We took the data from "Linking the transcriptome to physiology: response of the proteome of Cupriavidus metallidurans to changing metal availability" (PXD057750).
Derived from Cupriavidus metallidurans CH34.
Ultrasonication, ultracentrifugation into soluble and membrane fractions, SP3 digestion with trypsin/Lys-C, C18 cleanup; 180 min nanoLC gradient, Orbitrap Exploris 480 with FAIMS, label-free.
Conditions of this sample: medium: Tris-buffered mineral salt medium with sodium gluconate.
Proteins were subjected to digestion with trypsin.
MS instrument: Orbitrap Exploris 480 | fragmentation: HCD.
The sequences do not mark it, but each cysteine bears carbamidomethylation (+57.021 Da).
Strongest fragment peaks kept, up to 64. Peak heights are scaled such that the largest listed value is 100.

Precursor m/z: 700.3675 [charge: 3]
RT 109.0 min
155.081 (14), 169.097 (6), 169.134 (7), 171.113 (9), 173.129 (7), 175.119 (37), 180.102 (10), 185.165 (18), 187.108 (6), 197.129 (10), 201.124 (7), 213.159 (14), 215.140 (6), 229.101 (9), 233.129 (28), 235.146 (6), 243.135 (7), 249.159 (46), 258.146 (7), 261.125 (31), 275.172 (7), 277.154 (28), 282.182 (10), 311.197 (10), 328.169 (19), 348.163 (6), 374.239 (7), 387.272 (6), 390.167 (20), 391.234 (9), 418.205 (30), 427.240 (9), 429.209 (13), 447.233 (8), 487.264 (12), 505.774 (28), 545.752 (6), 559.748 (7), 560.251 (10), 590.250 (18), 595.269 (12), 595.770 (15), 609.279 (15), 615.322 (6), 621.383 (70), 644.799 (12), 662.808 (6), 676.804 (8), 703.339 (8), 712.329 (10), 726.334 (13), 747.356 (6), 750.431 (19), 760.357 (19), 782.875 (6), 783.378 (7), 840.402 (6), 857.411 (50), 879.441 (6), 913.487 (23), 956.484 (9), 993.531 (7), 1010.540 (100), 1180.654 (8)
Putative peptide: VSLM[+15.9949]LEETGLPYEPHLVR
Confidence in the match: 99%
Modifications: oxidation on M4; Formula: C94H151N23O29S; Error: +1.8 ppm; Intensity explained: 38%; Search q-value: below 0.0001; Protein match: Glutathione S-transferase enzyme with thioredoxin-like domain protein (gst, Q1LDI5); Protein positions: 34-51; Protein's organism: Cupriavidus metallidurans; Observed mass: 2098.081 Da
Fragment annotation: 169.097 [b2-18]; 175.119 [y1]; 187.108 [b2]; 282.182 [b3-18]; 311.197 [y5^2]; 348.163 [int. SLM[+15.9949]]; 387.272 [y3]; 390.167 [int. PYE]; 429.209 [b4-18]; 447.233 [b4]; 505.774 [y8^2]; 621.383 [y5]; 750.431 [y6]; 913.487 [y7]; 993.531 [y8-17]; 1010.540 [y8]; 1180.654 [y10]
Likely also present: LYVASLDNHLDDHAYIVPGLGDAGDR (4+, m/z 699.85): 277.154 [b2]; 418.205 [y4]; 590.250 [y6]; 703.339 [y7]; 760.357 [y8]; 857.411 [y9]; 956.484 [y10]